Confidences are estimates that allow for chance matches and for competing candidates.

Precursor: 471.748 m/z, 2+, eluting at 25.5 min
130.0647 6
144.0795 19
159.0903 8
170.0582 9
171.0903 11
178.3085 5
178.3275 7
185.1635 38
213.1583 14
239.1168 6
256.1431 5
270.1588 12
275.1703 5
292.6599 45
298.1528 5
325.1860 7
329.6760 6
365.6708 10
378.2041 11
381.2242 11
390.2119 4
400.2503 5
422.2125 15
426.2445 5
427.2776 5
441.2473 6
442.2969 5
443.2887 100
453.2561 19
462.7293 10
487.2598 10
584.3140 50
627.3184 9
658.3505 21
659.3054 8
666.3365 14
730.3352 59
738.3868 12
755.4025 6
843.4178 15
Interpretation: VLAMM[Oxidation]PHK [possible, 55%]; VLAM[Oxidation]MPHK [possible, 40%]
The site of the modification is ambiguous.
Neutral mass: 941.481 Da
Ion assignments, taking the likeliest candidate: 185.1635 (a2), 213.1583 (b2), 365.6708 (y6^2), 381.2242 (y3), 390.2119 (y7-CH4SO^2), 422.2125 (y7^2), 666.3365 (y6-CH4SO), 730.3352 (y6), 843.4178 (y7)

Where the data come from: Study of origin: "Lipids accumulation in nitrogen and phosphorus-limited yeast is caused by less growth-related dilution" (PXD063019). The study's record names Yarrowia lipolytica and Rhodotorula toruloides. Recorded for this sample: strain: IFO0880; material: cells; method: label-free data-dependent acquisition, Orbitrap Fusion Lumos. Protease used: trypsin. Tandem mass spectra were obtained by HCD.